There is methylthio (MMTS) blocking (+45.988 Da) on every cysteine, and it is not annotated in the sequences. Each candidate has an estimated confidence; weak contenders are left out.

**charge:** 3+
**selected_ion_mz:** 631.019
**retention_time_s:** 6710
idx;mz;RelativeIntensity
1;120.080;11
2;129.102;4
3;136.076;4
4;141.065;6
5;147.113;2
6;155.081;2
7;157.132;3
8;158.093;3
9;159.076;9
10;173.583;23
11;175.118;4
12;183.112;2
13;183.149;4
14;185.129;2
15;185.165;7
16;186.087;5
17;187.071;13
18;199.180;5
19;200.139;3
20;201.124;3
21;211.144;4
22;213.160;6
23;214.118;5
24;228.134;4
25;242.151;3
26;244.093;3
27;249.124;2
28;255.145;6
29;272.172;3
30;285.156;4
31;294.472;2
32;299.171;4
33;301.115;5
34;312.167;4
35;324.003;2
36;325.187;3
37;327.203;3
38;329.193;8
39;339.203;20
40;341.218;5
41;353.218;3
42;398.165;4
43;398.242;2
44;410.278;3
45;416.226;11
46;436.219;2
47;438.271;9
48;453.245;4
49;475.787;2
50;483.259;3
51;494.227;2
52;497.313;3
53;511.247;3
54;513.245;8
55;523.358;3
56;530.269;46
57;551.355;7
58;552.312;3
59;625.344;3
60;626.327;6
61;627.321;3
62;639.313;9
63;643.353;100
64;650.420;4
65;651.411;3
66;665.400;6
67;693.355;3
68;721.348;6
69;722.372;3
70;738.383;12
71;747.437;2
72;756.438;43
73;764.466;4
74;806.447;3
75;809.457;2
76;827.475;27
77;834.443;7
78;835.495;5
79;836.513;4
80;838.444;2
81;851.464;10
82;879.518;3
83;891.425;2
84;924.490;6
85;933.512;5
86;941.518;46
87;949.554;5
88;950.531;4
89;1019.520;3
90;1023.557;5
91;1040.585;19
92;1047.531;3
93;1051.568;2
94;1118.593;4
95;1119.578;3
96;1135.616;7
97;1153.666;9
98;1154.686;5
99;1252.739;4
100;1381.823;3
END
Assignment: GENPLQVLVNAIINSGPR
Probability: 0.99
Not ruled out: none found
Modifications: none; Theoretical neutral mass: 1890.0323 Da; Bond coverage: 16 of 17; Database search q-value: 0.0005; Taxon: Mus musculus; Specificity: one end was not made by the enzyme
Peaks accounted for: int. GP at 155.08; int. AI-CO at 157.13; y1-NH3 at 158.09; a2 at 159.08; y1 at 175.12; int. PL-CO at 183.15; int. AI at 185.13; int. VL-CO at 185.17; int. NA at 186.09; b2 at 187.07; int. QV-CO at 200.14; int. PL at 211.14; int. VL at 213.16; int. VN at 214.12; int. QV at 228.13; int. LQ at 242.15; int. EN at 244.09; y2-NH3 at 255.15; y2 at 272.17; int. VNA at 285.16; int. NAI at 299.17; b3 at 301.12; y3-NH3 at 312.17; int. NPL at 325.19; int. LVN at 327.20; y3 at 329.19; int. PLQ at 339.20; int. LQV at 341.22; b4 at 398.17; int. LVNA at 398.24; y4 at 416.23; int. PLQV at 438.27; int. NPLQ at 453.25; a5 at 483.26; b5-NH3 at 494.23; b5 at 511.25; y5-NH3 at 513.25; y5 at 530.27; int. PLQVL at 551.36; p-NH3 3+ at 625.34; y6-NH3 at 626.33; b6 at 639.31; y6 at 643.35; int. PLQVLV at 650.42; b7-NH3 at 721.35; b7 at 738.38; y14 2+ at 747.44; y7 at 756.44; y8-H2O at 809.46; y8 at 827.48; b8-NH3 at 834.44; b8 at 851.46; y9-NH3 at 924.49; b9-NH3 at 933.51; y9 at 941.52; b9 at 950.53; y10-NH3 at 1023.56; y10 at 1040.59; b11-NH3 at 1118.59; b11 at 1135.62; y11 at 1153.67; y12 at 1252.74

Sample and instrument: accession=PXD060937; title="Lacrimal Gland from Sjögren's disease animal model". The sample material stems from Mus musculus. Recorded for this sample: material: lacrimal gland; strain: BALB/c; health: healthy control; time: 38 weeks of age; extract: urea lysate, S-Trap tryptic digest. Protein digestion was performed with trypsin. Which instrument and fragmentation? Orbitrap Fusion ETD and HCD.